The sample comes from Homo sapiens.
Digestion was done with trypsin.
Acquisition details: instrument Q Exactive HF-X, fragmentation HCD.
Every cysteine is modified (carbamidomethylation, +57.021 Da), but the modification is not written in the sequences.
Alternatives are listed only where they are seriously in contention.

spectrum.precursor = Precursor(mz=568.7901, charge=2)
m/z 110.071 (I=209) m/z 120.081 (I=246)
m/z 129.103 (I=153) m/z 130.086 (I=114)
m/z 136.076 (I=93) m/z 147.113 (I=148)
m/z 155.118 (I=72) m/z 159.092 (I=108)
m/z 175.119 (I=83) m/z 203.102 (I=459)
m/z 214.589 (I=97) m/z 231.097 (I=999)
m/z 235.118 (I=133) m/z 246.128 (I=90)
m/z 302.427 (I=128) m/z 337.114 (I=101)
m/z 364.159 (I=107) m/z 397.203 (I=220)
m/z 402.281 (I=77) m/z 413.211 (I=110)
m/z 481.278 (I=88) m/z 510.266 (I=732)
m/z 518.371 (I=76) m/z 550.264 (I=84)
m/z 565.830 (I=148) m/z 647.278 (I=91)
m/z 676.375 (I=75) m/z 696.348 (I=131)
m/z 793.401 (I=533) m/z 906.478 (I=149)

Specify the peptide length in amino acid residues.
9 residues in total.

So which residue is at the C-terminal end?
That is lysine (K).

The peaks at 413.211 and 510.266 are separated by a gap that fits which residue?
The gap amounts to 97.055; the matching residue is proline (P) at residue mass 97.053.

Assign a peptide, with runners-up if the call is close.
{"TELPWPHEK": "almost certain"}

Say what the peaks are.
110.071 Imm-H, 129.103 y1-H2O+, 130.086 y1-NH3+, 147.113 y1+, 159.092 Imm-W, 203.102 a2+, 231.097 b2+, 235.118 PH internal, 364.159 PHE internal, 397.203 y6++, 413.211 y3+, 510.266 y4+, 696.348 y5+, 793.401 y6+, 906.478 y7+

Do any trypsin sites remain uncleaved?
None.

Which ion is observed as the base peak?
Peak at m/z 231.097, assigned b2+: the first 2 residues (TE), charge 1+.

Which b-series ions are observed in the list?
b2.